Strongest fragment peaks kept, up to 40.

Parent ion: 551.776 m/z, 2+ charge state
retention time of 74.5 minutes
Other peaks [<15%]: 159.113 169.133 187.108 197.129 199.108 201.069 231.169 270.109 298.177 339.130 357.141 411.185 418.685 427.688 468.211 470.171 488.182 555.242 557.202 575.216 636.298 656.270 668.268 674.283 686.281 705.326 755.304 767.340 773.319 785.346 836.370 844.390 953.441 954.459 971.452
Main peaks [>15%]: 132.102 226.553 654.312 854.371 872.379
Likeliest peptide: VPTPDGSMSVL
Chance of being right: 0.99
Chemical formula: C47H79N11O17S; Matched intensity: 67%; Cleavages seen: 6 of 10; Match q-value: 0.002; Protein match: Glyceraldehyde-3-phosphate dehydrogenase (SAMN02745226_01588, A0A1M7T5U4); Protein positions: 232-242; Organism: Fervidobacterium gondwanense; Observed mass: 1101.537 Da; Order taken from the database: V1-P2, P4-S7
Peak identities: 132.102: y1, 159.113: int(SV-CO), 169.133: a2, 187.108: int(SV), 197.129: b2, 199.108: int(PT), 231.169: y2, 270.109: int(PDG), 298.177: b3, 357.141: int(PDGS), 411.185: int(PTPD), 468.211: int(PTPDG), 488.182: int(PDGSM), 555.242: int(PTPDGS), 575.216: int(PDGSMS), 636.298: b7-H2O, 654.312: b7, 767.340: b8-H2O, 785.346: b8, 844.390: a9, 854.371: b9-H2O, 872.379: b9, 953.441: b10-H2O, 971.452: b10

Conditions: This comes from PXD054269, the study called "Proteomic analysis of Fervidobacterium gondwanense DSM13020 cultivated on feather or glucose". organism=Fervidobacterium gondwanense DSM 13020. Conditions of this sample: strain: DSM 13020; genome: CP126501. The digestion used trypsin. Note that the instrument was Orbitrap Exploris 480.